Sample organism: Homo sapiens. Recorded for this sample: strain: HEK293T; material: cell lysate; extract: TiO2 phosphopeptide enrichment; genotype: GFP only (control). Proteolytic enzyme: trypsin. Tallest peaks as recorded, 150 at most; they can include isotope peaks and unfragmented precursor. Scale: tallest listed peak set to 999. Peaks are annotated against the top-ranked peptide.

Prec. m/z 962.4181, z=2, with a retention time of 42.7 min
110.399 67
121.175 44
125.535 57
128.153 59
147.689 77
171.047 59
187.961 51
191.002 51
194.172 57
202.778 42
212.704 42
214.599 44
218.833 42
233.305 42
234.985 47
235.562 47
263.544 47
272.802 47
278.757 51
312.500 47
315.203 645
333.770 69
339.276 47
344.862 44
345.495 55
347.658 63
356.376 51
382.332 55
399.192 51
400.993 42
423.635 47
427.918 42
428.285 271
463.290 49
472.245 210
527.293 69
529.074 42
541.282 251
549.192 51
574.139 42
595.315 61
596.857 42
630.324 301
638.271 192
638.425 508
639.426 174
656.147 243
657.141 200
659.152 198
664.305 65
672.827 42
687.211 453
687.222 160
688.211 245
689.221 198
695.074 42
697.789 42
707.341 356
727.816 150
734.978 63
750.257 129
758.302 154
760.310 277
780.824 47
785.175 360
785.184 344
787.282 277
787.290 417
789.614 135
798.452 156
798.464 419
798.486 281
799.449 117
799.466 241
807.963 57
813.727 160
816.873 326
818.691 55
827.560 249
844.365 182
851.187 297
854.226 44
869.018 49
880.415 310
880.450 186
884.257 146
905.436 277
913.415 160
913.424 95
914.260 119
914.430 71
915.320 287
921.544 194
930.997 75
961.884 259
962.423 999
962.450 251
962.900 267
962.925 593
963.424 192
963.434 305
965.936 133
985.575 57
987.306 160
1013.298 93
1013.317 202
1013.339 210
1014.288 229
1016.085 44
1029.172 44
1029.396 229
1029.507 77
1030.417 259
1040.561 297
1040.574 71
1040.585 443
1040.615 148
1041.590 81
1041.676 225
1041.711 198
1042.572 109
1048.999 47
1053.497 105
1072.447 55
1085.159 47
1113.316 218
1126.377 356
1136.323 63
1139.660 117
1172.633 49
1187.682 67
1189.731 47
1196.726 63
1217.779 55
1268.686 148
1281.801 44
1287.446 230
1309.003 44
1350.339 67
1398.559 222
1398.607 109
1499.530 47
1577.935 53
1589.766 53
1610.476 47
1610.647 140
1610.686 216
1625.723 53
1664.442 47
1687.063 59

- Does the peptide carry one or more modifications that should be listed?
  Yes, it bears phosphorylation on S2 and carbamidomethylation on C10.

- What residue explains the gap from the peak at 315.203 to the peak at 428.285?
  Gap: 113.082 | Match: leucine or isoleucine (L/I) | Residue mass: 113.084

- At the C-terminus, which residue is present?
  Lysine (K)

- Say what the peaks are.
  * 315.203 = y3
* 428.285 = y4
* 638.425 = y6
* 639.426 = y6 M+1
* 656.147 = b5
* 687.211 = b6-H3PO4
* 688.211 = b6-H3PO4 M+1
* 785.184 = b6
* 798.452 = y7
* 799.449 = y7 M+1
* 884.257 = b7
* 913.424 = p-H3PO4++
* 915.320 = b8-H3PO4
* 962.423 = p++
* 962.925 = p++ M+1
* 963.424 = p++ M+2
* 963.434 = p++ M+2
* 1013.298 = b8
* 1040.585 = y9
* 1041.590 = y9 M+1
* 1126.377 = b9
* 1139.660 = y10
* 1268.686 = y11
* 1398.559 = b12-H3PO4

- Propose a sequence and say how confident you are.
  DS[Phospho]DEEEVELC[Carbamidomethyl]PILPAK
Assignment confidence: 0.99

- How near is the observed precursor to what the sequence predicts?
  Calculated m/z 962.4183 implies an error of -0.2 ppm.

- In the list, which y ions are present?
  y3, y4, y6, y7, y9, y10 and y11.

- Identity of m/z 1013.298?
  The annotation at m/z 1013.298 is b8, which stands for the first 8 residues (DSDEEEVE), charge 1+.